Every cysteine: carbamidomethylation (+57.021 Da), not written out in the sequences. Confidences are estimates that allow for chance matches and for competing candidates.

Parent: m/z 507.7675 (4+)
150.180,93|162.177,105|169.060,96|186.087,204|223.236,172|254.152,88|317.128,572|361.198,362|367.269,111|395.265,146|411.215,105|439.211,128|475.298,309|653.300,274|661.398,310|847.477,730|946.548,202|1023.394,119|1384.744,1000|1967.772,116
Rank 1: MGQLVDPFGHVWSVATRK
Assignment confidence: 90%
PTMs: none
Formula: C92H142N26O24S
Calculated monoisotopic mass: 2027.0411 Da
Mass error: -0.1 ppm
Share of listed intensity explained: 66%
Bonds covered: 6 of 17
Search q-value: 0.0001
Protein: Putative glyoxalase/bleomycin resistance protein/dioxygenase (NVIE_025150, A0A060HJQ9)
Protein positions: 123-140
Organism: Nitrososphaera viennensis
Marked peaks: y12 = 1384.744 | y7 = 847.477 | b3 = 317.128 | y6 = 661.398 | y4 = 475.298 | GQ internal = 186.087 | y8 = 946.548 | PFGH internal = 439.211

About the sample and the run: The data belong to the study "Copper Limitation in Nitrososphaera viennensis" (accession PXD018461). Sample species: Nitrososphaera viennensis EN76. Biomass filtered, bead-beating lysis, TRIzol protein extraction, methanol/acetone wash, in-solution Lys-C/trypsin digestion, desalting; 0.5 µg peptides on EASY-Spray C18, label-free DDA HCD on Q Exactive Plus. Experimental condition: strain: EN76; material: cells; treatment: copper limitation (TETA chelator); time: 13 days; extract: TRIzol protein extract. Proteins were digested with trypsin. These spectra were measured on Q Exactive Plus. Fragment m/z values are singly charged equivalents where a charge could be assigned, and as recorded otherwise.